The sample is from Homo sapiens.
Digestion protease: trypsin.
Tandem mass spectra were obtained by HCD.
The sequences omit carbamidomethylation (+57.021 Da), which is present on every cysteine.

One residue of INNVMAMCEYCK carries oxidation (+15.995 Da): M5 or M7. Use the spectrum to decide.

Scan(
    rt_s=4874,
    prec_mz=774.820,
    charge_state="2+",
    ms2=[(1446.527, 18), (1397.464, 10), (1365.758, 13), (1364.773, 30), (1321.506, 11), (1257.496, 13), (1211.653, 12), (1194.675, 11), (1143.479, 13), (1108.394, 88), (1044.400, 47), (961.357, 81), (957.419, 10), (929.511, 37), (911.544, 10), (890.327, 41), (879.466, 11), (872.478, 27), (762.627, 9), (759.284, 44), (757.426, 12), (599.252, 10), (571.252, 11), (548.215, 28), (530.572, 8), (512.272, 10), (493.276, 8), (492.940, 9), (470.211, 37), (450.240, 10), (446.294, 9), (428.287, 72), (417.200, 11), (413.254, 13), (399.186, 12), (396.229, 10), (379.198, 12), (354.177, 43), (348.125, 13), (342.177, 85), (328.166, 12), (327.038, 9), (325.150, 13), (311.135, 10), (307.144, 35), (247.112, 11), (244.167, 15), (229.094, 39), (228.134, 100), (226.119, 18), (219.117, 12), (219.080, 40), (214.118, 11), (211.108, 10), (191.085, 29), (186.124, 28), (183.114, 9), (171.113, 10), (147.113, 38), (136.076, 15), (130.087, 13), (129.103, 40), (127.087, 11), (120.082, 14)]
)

Looking at y6 at 890.327 and y7 at 961.357, the match is with M5, not with M7. Site assignment: M5 (INNVM[+15.9949]AMCEYCK).

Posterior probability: 0.99
Peak assignments:
mz,ion
228.134,b2
1108.394,y8
342.177,b3
961.357,y7
1044.400,y8-CH4SO
759.284,y5
890.327,y6
219.080,int M[+15.9949]A
129.103,y1-H2O
229.094,int NN
147.113,y1
470.211,y3
307.144,y2
191.085,int M[+15.9949]A-CO
186.124,int NV-CO
136.076,immonium Y
130.087,y1-NH3
325.150,b3-NH3
219.117,int VM[+15.9949]-CO
1321.506,y10
247.112,int VM[+15.9949]
214.118,int NV
571.252,b5-NH3
599.252,y4
211.108,b2-NH3